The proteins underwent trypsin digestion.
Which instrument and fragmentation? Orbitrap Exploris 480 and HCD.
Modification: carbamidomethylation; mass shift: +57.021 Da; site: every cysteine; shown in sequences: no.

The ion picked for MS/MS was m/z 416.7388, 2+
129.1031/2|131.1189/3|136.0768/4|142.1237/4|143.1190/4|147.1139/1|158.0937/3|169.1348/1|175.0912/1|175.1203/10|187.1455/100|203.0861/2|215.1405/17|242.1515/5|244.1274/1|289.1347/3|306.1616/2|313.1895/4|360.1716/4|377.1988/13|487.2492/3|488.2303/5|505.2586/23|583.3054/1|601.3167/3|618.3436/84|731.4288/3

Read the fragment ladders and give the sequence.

The precursor is at m/z 416.7388, its charge is 2+, and its neutral mass is 831.463 Da.

Here is the y series, read from the C-terminus and starting from water plus a proton (19.018):
y1 175.1203: +156.1025 = R
y2 306.1616: +131.0413 = M
y3 377.1988: +71.0372 = A
y4 505.2586: +128.0598 = Q
y5 618.3436: +113.0850 = L/I
y6 731.4288: +113.0852 = L/I
Delta (MH+ - last y): 101.04 = T

The peptide assignment is TILQAMR, for which the calculated mass is 831.464 Da. The steps do not tell L from I, so the letters chosen there are not shown by the ladders.

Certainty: almost certain
Ions assigned:
187.1455: a2
618.3436: y5
505.2586: y4
215.1405: b2
377.1988: y3
175.1203: y1
488.2303: y4-17
242.1515: int(LQ)
313.1895: int(LQA)
360.1716: y3-17
289.1347: y2-17
731.4288: y6
601.3167: y5-17
487.2492: y4-18
158.0937: y1-17
306.1616: y2
203.0861: int(AM)
175.0912: int(AM-28)